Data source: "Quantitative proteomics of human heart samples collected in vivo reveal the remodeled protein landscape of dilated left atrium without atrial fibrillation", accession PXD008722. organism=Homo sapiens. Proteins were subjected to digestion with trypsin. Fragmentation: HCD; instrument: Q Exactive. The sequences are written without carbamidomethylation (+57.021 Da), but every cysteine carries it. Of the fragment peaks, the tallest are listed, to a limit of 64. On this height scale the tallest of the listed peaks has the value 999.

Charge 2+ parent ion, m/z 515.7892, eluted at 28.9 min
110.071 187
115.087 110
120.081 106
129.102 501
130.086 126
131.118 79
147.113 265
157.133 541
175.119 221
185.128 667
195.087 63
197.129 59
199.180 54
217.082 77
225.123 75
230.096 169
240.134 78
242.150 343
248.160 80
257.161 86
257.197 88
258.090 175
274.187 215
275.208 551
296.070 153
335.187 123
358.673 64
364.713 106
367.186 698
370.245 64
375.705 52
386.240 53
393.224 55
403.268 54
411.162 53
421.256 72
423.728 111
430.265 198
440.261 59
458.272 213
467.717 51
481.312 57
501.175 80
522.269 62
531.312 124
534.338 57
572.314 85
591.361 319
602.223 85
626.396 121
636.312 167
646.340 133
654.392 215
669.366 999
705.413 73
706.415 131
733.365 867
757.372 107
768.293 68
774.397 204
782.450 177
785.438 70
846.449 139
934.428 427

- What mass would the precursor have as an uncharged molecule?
  The expression (m/z − 1.00728) × 2 evaluates to 1029.564 Da.

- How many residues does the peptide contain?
  Peptide length = 9 residues.

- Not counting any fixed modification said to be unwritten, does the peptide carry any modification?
  Yes, it is modified: oxidation on M6.

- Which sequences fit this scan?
  ALLPNM(ox)ISR [99%]

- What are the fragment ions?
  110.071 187 ?
115.087 110 ?
120.081 106 ?
129.102 501 ?
130.086 126 ?
131.118 79 ?
147.113 265 ?
157.133 541 a2+
175.119 221 y1+
185.128 667 b2+
195.087 63 ?
197.129 59 ?
199.180 54 ?
217.082 77 ?
225.123 75 ?
230.096 169 ?
240.134 78 ?
242.150 343 ?
248.160 80 ?
257.161 86 ?
257.197 88 ?
258.090 175 ?
274.187 215 ?
275.208 551 ?
296.070 153 ?
335.187 123 y6-CH4SO++
358.673 64 y6-NH3++
364.713 106 ?
367.186 698 y6++
370.245 64 ?
375.705 52 ?
386.240 53 ?
393.224 55 ?
403.268 54 ?
411.162 53 ?
421.256 72 ?
423.728 111 y7++
430.265 198 ?
440.261 59 ?
458.272 213 y4-CH4SO+
467.717 51 ?
481.312 57 ?
501.175 80 ?
522.269 62 y4+
531.312 124 ?
534.338 57 ?
572.314 85 y5-CH4SO+
591.361 319 ?
602.223 85 ?
626.396 121 ?
636.312 167 y5+
646.340 133 ?
654.392 215 ?
669.366 999 y6-CH4SO+
705.413 73 ?
706.415 131 ?
733.365 867 y6+
757.372 107 ?
768.293 68 ?
774.397 204 ?
782.450 177 y7-CH4SO+
785.438 70 ?
846.449 139 y7+
934.428 427 ?